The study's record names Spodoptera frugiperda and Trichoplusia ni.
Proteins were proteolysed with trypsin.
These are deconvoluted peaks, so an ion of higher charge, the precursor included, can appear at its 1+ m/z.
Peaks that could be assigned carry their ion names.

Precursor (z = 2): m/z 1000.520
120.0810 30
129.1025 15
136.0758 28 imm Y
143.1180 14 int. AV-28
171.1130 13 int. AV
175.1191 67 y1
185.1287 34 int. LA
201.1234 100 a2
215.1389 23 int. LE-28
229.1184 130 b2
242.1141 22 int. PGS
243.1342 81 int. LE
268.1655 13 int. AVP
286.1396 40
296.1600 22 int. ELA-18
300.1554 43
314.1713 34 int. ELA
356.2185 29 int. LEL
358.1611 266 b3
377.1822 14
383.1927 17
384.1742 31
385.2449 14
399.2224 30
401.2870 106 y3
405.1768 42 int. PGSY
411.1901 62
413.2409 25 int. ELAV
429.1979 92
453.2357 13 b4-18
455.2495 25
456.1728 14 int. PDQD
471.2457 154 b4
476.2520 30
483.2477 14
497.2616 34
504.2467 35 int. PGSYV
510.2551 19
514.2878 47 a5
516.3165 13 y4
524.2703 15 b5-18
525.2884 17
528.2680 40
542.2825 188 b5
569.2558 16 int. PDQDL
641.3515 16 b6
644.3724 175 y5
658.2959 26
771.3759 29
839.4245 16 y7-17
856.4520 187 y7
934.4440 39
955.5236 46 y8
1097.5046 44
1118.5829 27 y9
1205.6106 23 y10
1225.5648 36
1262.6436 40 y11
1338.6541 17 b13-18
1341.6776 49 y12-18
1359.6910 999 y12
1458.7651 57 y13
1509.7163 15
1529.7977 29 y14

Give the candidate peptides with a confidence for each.
* DLELAVPGSYVPDQDLIR, probability 0.99